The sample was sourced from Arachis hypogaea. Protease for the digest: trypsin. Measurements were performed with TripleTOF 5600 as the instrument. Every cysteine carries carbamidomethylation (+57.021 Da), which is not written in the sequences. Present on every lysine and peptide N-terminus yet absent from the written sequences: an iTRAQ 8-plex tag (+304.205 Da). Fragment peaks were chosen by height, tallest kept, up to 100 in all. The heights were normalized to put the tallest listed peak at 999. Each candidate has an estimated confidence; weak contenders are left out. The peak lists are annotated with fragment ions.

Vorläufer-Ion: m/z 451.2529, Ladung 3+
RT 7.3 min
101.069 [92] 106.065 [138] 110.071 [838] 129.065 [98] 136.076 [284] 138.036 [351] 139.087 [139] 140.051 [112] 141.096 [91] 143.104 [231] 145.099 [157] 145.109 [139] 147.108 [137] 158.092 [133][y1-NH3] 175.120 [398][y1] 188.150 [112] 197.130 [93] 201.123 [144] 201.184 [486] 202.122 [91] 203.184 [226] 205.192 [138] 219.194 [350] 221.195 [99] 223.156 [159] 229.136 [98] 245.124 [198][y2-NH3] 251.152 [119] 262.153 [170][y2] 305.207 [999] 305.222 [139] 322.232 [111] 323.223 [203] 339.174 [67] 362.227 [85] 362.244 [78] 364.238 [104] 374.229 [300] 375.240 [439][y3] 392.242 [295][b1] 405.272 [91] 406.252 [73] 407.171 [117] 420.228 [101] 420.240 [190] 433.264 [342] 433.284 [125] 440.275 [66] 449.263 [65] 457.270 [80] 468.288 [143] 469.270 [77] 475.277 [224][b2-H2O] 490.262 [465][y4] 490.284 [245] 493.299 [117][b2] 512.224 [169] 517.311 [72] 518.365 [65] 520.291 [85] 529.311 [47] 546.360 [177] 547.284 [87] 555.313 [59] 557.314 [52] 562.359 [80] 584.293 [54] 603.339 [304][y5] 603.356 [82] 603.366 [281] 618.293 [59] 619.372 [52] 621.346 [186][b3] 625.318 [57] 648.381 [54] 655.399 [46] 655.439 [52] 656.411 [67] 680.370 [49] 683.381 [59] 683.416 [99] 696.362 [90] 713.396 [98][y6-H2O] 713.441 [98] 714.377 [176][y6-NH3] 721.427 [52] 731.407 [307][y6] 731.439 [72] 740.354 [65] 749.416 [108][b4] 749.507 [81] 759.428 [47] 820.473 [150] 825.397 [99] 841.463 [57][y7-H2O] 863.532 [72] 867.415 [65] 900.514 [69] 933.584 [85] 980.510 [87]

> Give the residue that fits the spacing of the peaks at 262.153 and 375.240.
Gap: 113.087 | Match: leucine or isoleucine (L/I) | Residue mass: 113.084

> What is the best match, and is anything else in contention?
STQQIDISR
ID confidence: 0.99

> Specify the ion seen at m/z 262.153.
At m/z 262.153: y2, corresponding to the last 2 residues (SR), charge 1+.